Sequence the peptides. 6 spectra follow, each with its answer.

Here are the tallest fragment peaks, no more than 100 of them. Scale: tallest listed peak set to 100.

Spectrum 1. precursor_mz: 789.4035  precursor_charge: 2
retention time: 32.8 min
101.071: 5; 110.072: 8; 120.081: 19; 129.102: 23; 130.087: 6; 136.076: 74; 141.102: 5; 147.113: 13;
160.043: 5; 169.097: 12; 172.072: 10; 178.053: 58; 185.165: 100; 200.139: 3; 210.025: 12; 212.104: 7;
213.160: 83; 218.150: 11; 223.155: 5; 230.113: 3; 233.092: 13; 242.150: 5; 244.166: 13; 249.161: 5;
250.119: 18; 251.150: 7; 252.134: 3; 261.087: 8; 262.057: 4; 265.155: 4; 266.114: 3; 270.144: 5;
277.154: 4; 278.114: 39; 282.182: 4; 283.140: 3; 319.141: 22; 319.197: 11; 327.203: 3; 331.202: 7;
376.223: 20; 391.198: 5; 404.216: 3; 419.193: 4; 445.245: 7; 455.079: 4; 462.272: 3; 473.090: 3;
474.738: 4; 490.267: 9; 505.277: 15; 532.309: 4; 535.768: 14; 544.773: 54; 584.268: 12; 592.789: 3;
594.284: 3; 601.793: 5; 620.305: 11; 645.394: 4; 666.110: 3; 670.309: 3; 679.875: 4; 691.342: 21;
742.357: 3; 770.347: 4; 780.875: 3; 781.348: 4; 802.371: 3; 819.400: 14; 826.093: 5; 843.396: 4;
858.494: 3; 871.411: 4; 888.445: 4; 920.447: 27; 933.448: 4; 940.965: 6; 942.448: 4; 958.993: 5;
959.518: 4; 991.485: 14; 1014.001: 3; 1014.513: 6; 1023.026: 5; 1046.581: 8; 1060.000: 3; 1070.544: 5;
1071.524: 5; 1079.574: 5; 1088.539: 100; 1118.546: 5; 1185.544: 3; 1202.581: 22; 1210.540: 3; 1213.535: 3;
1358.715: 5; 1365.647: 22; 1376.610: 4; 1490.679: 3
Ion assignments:
147.113 → y(1) +K
218.150 → y(2) +A
319.197 → y(3) +T
505.277 → y(4) +W
620.305 → y(5) +D
691.342 → y(6) +A
819.400 → y(7) +Q
920.447 → y(8) +T
991.485 → y(9) +A
1088.539 → y(10) +P
544.773 → y(10)^2+
1202.581 → y(11) +N
601.793 → y(11)^2+
1365.647 → y(12) +Y
213.160 → b(2) +VI
376.223 → b(3) +Y
490.267 → b(4) +N
129.102 → y(1)-H2O
130.087 → y(1)-NH3
200.139 → y(2)-H2O
802.371 → y(7)-NH3
535.768 → y(10)-H2O^2+
1185.544 → y(11)-NH3
592.789 → y(11)-H2O^2+
185.165 → a(2)
462.272 → a(4)
141.102 → internal PA-CO
169.097 → internal PA
212.104 → internal NP
230.113 → internal TQ
249.161 → internal IY-CO
250.119 → internal YN-CO
252.134 → internal PAT-H2O
270.144 → internal PAT
277.154 → internal IY
278.114 → internal YN
283.140 → internal NPA
391.198 → internal IYN
584.268 → internal PATQAD
101.071 → Q immonium
136.076 → Y immonium
Interpretation: VIYNPATQADWTAK, 99%
From protein: Myosin-10 (MYH10, P35580)
Position in protein: 20-33

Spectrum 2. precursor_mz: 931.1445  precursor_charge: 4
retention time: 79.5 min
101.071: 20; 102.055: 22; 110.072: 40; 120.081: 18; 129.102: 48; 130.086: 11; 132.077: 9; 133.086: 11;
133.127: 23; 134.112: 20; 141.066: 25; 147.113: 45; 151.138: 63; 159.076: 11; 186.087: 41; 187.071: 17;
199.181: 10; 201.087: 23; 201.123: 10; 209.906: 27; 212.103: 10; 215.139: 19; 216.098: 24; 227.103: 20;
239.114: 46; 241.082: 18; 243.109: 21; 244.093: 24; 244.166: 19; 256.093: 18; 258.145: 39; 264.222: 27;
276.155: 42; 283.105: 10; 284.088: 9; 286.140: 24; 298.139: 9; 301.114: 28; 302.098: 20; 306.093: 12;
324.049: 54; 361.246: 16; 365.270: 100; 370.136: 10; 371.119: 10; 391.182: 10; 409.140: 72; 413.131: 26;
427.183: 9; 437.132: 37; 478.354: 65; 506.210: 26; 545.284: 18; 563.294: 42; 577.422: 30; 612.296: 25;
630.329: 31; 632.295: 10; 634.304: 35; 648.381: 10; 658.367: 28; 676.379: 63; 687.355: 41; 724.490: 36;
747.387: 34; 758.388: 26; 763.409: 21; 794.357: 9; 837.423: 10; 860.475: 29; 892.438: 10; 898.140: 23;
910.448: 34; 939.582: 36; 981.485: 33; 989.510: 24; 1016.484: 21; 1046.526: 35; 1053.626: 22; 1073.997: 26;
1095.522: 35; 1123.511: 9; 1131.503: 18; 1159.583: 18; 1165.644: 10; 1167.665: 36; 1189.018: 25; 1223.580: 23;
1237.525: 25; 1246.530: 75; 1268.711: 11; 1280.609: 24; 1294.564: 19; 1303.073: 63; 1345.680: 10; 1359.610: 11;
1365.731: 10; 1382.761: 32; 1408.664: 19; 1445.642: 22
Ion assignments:
147.113 → y(1) +K
276.155 → y(2) +E
391.182 → y(3) +D
506.210 → y(4) +D
634.304 → y(5) +K
212.103 → y(5)^3+
747.387 → y(6) +I
860.475 → y(7) +L
989.510 → y(8) +E
1345.680 → y(11) +DQL
837.423 → y(14)^2+ +RGD
1016.484 → y(17)^2+ +NED
1073.997 → y(18)^2+ +D
1131.503 → y(19)^2+ +D
1189.018 → y(20)^2+ +D
1246.530 → y(21)^2+ +D
1303.073 → y(22)^2+ +L
1359.610 → y(23)^2+ +L
1445.642 → y(25)^2+ +GD
186.087 → b(3) +GGA
301.114 → b(4) +D
129.102 → y(1)-H2O
130.086 → y(1)-NH3
258.145 → y(2)-H2O
1237.525 → y(21)-H2O^2+
1294.564 → y(22)-NH3^2+
283.105 → b(4)-H2O
244.093 → internal GAD
286.140 → internal GDL
302.098 → internal ADD
101.071 → Q immonium
102.055 → E immonium
Interpretation: GGADDSAEEGDLLDDDDNEDRGDDQLELIKDDEK, 99%
From protein: Heterogeneous nuclear ribonucleoproteins C1/C2 (HNRNPC, P07910)
Position in protein: 255-288

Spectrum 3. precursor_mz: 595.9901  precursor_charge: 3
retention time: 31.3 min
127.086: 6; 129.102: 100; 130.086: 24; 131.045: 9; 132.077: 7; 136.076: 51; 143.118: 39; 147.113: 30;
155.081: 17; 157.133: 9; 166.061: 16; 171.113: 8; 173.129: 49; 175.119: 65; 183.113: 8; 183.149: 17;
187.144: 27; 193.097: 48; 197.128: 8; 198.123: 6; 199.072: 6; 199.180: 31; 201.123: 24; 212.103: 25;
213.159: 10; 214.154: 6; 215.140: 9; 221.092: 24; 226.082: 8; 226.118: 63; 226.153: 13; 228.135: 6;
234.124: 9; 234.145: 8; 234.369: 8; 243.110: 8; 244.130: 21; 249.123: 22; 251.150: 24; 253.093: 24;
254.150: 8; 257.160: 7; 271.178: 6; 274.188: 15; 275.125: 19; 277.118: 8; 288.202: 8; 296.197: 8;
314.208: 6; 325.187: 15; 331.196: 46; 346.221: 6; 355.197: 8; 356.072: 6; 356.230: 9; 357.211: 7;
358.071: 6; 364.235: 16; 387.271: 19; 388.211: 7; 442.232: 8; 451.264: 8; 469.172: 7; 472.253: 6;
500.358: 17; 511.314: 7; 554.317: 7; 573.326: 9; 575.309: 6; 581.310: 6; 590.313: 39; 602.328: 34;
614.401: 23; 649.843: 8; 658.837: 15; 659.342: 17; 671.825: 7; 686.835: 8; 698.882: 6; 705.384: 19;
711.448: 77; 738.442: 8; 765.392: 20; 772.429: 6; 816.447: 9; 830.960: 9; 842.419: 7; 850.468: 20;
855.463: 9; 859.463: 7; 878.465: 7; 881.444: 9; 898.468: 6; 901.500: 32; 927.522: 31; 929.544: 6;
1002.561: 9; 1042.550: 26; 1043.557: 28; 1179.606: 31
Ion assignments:
175.119 → y(1) +R
274.188 → y(2) +V
387.271 → y(3) +L
500.358 → y(4) +L
614.401 → y(5) +N
711.448 → y(6) +P
356.230 → y(6)^2+
927.522 → y(8) +SE
1042.550 → y(9) +D
1179.606 → y(10) +H
590.313 → y(10)^2+
658.837 → y(11)^2+ +H
131.045 → b(1) +[Carbamyl]-S
244.130 → b(2) +L
357.211 → b(3) +I
257.160 → y(2)-NH3
581.310 → y(10)-H2O^2+
649.843 → y(11)-H2O^2+
226.118 → b(2)-H2O
325.187 → internal PNL
364.235 → internal IIH
388.211 → internal IHH
659.342 → y(11)^2+ isotope
1043.557 → y(9) isotope
Interpretation: [Carbamyl]-SLIIHHDSEPNLLVR, 99%
From protein: AP-2 complex subunit alpha-2 (AP2A2, O94973)
Position in protein: 314-328

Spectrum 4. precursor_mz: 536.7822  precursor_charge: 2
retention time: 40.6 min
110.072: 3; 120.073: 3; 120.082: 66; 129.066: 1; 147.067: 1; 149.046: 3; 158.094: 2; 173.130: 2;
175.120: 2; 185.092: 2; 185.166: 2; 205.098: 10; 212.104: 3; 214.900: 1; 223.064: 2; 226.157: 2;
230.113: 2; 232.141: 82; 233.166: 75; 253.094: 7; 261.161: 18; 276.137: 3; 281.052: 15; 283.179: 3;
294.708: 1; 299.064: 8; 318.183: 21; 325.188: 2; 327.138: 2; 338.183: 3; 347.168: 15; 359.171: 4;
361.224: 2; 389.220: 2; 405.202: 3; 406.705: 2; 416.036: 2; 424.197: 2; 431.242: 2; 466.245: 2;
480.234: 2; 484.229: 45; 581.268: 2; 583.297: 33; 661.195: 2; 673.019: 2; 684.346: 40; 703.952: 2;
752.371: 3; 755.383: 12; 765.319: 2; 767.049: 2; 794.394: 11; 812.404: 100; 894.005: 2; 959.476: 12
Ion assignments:
175.120 → y(1) +R
232.141 → y(2) +G
347.168 → y(3) +D
484.229 → y(4) +H
583.297 → y(5) +V
684.346 → y(6) +T
755.383 → y(7) +A
812.404 → y(8) +G
406.705 → y(8)^2+
959.476 → y(9) +F
261.161 → b(2) +LF
318.183 → b(3) +G
389.220 → b(4) +A
158.094 → y(1)-NH3
794.394 → y(8)-H2O
233.166 → a(2)
361.224 → a(4)
129.066 → internal GA
205.098 → internal FG
212.104 → internal GAT-H2O
230.113 → internal GAT
253.094 → internal HD
276.137 → internal FGA
338.183 → internal TVH
110.072 → H immonium
120.082 → F immonium
Interpretation: LFGATVHDGR, 99%
From protein: Kelch-like protein 40 (KLHL40, Q2TBA0)
Position in protein: 502-511

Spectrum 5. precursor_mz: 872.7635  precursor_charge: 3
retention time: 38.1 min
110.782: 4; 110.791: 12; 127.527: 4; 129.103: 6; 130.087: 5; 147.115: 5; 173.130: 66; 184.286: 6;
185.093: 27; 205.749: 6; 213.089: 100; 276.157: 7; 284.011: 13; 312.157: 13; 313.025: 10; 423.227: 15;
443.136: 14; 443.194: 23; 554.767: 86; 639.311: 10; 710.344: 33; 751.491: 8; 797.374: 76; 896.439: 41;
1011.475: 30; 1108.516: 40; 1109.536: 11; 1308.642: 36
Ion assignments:
147.115 → y(1) +K
276.157 → y(2) +E
423.227 → y(3) +F
639.311 → y(5) +TD
710.344 → y(6) +A
797.374 → y(7) +S
896.439 → y(8) +V
1011.475 → y(9) +D
1108.516 → y(10) +P
554.767 → y(10)^2+
1308.642 → y(12) +SL
129.103 → y(1)-H2O
130.087 → y(1)-NH3
185.093 → internal PD-CO
213.089 → internal PD
312.157 → internal PDV
Interpretation: SNGNRTIVLHDTSLPDVSATDFEK, 90%
From protein: Ketohexokinase (KHK, P50053)
Position in protein: 104-127

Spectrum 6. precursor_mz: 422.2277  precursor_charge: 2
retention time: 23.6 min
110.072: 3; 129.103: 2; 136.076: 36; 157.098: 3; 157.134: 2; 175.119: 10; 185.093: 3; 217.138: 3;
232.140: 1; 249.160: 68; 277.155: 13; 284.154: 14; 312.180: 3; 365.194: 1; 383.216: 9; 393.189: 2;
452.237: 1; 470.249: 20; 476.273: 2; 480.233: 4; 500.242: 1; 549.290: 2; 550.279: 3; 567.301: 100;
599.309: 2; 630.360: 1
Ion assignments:
175.119 → y(1) +R
312.180 → y(2) +H
383.216 → y(3) +A
470.249 → y(4) +S
567.301 → y(5) +P
284.154 → y(5)^2+
277.155 → b(2) +YL
452.237 → y(4)-H2O
549.290 → y(5)-H2O
550.279 → y(5)-NH3
249.160 → a(2)
157.098 → internal PS-CO
185.093 → internal PS
393.189 → internal PSAH
110.072 → H immonium
136.076 → Y immonium
Interpretation: YLPSAHR, 99%

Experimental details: In terms of species, the sample is from Homo sapiens. Note that fragmentation was by HCD.